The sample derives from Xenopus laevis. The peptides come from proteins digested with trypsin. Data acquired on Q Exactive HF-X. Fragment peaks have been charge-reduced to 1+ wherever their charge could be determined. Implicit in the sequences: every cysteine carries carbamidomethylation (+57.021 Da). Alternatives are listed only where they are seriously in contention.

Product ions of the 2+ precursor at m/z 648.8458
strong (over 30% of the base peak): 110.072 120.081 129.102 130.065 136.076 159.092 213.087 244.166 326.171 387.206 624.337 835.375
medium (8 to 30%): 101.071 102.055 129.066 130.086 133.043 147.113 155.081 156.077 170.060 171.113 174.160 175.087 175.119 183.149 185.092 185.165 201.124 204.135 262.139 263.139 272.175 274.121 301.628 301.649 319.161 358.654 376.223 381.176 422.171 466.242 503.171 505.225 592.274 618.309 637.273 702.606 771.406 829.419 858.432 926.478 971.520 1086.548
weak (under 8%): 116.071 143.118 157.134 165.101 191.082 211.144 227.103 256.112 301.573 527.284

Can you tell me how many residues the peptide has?
Residue count: 12.

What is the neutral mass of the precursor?
With 1.00728 as the proton mass, (m/z − 1.00728) × 2 = 1295.677 Da.

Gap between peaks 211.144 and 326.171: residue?
Observed 115.027, residue mass 115.027, matched to aspartate (D).

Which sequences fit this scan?
LPDLSFPPGEPK
Estimated probability: 0.99
Other candidates: none close

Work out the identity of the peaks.
147.113 (y(1)), 244.166 (y(2)), 527.284 (y(5)), 624.337 (y(6)), 771.406 (y(7)), 858.432 (y(8)), 971.520 (y(9)), 1086.548 (y(10)), 211.144 (b(2)), 326.171 (b(3)), 129.102 (y(1)-H2O), 130.086 (y(1)-NH3), 183.149 (a(2)), 381.176 (PPGE internal), 102.055 (Imm-E), 120.081 (Imm-F)

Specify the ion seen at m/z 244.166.
The peak at m/z 244.166 is assigned to y(2), which represents the last 2 residues (PK), charge 1+.